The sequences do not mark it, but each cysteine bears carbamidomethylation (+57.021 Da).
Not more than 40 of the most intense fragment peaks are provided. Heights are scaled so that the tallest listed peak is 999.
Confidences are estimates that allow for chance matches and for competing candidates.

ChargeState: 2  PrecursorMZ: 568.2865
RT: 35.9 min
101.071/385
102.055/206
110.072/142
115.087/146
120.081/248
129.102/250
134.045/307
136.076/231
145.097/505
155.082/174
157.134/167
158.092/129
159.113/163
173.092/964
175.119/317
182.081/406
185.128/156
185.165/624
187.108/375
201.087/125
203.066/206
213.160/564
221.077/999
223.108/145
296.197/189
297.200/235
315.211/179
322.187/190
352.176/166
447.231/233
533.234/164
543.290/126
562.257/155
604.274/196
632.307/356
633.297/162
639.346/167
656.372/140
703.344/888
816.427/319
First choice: M(+15.99)KDAAVAIVSD - 99%
Elemental formula: C47H82N12O18S; Share of listed intensity explained: 30%; Cleavages seen: 6 of 10; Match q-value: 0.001; Termini: one end was not made by the enzyme; Residues whose order the peaks leave open: M1-A5
Peak identities: 134.045 y1; 203.066 y2-H2O; 221.077 y2; 352.176 b7 2+; 533.234 b5; 632.307 b6; 639.346 b7-CH4SO; 703.344 b7; 816.427 b8

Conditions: Derived from Synechococcus elongatus PCC 7942 = FACHB-805. The study examines how thylakoid membranes and photosynthetic complexes are formed in the cyanobacterium Synechococcus elongatus PCC 7942. Thylakoid biogenesis was modulated by light: cultures were grown 14 days under growth light or high light, then the high-light culture was moved to low light for 5 days. Thylakoid membrane proteomes were compared across these stages by label-free quantification. Recorded for this sample: strain: PCC 7942; material: isolated thylakoid membranes; genotype: wild type; medium: BG11; treatment: growth light (40 µmol photons m-2 s-1); time: 14 days. Protein digestion was performed with trypsin. Note that the instrument was Q Exactive.